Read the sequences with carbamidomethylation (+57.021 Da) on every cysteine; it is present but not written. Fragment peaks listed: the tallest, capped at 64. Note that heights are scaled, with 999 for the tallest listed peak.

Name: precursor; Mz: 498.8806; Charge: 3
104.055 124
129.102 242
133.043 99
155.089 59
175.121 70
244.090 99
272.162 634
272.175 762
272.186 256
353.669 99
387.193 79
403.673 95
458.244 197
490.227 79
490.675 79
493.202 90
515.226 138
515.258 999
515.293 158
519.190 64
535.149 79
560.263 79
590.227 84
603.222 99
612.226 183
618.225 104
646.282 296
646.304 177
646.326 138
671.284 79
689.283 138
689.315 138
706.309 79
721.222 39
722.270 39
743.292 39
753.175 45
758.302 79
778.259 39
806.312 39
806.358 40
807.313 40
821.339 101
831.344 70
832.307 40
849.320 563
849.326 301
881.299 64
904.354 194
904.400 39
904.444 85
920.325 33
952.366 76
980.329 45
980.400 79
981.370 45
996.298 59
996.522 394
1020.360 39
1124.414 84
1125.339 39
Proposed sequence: VKDCGECMGADPR (confidence 90%)
Chemical formula: C57H95N19O22S3 | Error: +9.3 ppm | Intensity explained: 50% | Cleavages seen: 8 of 12 | Precursor neutral mass: 1493.620 Da
Fragment ions: 175.121 y1 | 272.175 y2 | 387.193 y3 | 458.244 y4 | 515.258 y5 | 646.304 y6 | 806.312 y7 | 403.673 y7²⁺ | 560.263 b5 | 689.283 b6 | 849.320 b7 | 980.329 b8 | 490.675 b8²⁺ | 519.190 b9²⁺ | 612.226 b11²⁺ | 671.284 b6-H2O | 831.344 b7-H2O | 832.307 b7-NH3 | 1020.360 b9-NH3 | 603.222 b11-H2O²⁺ | 952.366 a8 | 493.202 prec-NH3³⁺ | 244.090 int GAD | 104.055 imm. M | 133.043 imm. C(cam) | 807.313 y7 M+1

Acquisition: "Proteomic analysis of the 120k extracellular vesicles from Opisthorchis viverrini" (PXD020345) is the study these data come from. The sample is from Opisthorchis viverrini. Sample conditions: material: 120k extracellular vesicles from adult worm excretory/secretory products; medium: RPMI 1640 with 1% glucose; extract: intravesicular cargo proteins (sonication release); fraction: gel slice 2. The peptides come from proteins digested with trypsin. Instrument: TripleTOF 6600.